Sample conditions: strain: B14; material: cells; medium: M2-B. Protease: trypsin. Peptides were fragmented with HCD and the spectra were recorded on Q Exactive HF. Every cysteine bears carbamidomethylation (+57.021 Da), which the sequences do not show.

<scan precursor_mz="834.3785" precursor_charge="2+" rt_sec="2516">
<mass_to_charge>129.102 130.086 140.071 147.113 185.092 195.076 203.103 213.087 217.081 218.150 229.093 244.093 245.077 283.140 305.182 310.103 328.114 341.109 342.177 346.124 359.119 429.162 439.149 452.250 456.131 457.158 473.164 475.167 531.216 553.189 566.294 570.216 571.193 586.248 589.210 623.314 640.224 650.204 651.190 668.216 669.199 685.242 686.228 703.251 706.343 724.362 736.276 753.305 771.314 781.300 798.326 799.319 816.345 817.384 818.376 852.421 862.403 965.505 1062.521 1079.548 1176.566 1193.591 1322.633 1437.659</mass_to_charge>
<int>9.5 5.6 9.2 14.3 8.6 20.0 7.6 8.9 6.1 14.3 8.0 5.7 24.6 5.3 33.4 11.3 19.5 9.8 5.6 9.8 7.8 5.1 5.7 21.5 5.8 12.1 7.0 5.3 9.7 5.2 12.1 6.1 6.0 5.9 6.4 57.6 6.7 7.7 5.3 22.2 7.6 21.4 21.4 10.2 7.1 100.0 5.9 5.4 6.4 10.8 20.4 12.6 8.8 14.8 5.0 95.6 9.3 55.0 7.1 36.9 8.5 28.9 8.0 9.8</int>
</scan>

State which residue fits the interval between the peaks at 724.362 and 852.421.
With a residue mass of 128.059, glutamine (Q) matches the gap of 128.059.

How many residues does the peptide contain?
15 residues long.

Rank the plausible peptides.
ETDENNIQTGNFSAK 0.99

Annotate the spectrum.
y7 724.362, y8 852.421, y6 623.314, y9 965.505, y10 1079.548, y3 305.182, y11 1193.591, DE internal 245.077, y4 452.250, b6-NH3 686.228, b6-H2O 685.242, b7-H2O 798.326, b3-H2O 328.114, y2 218.150, y1 147.113, y5 566.294, b4-H2O 457.158, b6 703.251, y13 1437.659, b3 346.124, DEN-H2O internal 341.109, y1-H2O 129.102, b2-H2O 213.087, b7 816.345, y11-NH3 1176.566, y12 1322.633, NN internal 229.093, DEN internal 359.119, a2 203.103, y10-NH3 1062.521, DENN internal 473.164, b5 589.210, TD internal 217.081, b5-H2O 571.193, EN internal 244.093, y1-NH3 130.086, NNI internal 342.177, b4 475.167

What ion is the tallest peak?
m/z 724.362 = y7; the last 7 residues (TGNFSAK), charge 1+.